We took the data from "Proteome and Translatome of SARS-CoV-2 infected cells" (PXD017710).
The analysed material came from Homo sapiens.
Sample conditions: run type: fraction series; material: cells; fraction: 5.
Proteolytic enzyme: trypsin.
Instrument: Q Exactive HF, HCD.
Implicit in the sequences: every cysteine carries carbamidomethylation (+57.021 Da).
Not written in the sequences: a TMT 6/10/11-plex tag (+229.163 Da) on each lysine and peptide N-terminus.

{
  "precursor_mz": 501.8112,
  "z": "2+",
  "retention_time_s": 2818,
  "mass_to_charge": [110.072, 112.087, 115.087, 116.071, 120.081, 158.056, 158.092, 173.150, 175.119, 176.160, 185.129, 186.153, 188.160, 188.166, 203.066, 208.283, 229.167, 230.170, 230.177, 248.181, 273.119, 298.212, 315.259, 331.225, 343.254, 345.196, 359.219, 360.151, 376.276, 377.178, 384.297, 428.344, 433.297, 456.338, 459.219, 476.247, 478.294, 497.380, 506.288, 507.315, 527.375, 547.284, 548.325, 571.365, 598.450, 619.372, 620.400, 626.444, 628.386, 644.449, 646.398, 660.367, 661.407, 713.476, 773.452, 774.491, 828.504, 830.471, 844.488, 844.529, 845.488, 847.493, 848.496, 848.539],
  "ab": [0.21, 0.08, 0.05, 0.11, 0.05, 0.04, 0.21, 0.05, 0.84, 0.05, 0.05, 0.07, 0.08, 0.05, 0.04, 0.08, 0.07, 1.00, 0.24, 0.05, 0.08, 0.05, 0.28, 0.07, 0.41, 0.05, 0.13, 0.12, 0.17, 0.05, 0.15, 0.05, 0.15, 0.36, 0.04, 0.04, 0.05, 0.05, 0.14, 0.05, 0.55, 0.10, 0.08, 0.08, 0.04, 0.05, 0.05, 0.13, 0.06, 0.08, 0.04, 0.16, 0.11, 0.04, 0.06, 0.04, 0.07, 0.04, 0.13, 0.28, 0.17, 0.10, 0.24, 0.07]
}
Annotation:
| m/z | ion |
|---|---|
| 175.119 | y1 +R |
| 377.178 | y3 +SD |
| 476.247 | y4 +V |
| 547.284 | y5 +A |
| 660.367 | y6 +L |
| 343.254 | b1 +L |
| 456.338 | b2 +L |
| 527.375 | b3 +A |
| 626.444 | b4 +V |
| 713.476 | b5 +S |
| 828.504 | b6 +D |
| 158.092 | y1-NH3 |
| 273.119 | y2-NH3 |
| 360.151 | y3-NH3 |
| 459.219 | y4-NH3 |
| 315.259 | a1 |
| 428.344 | a2 |
| 598.450 | a4 |
| 185.129 | internal LA |
| 203.066 | internal SD |
| 112.087 | imm R-NH3 |
| 230.170 | cleaved tag |
Rank 1: LLAVSDR
P(correct): 0.99
Chemical formula: C41[13C]4H80N11[15N]O13
Calculated mass: 1001.6072 Da
Precursor error: +0.6 ppm
Explained intensity: 55%
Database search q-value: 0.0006
Protein's organism: Homo sapiens
Order taken from the database: none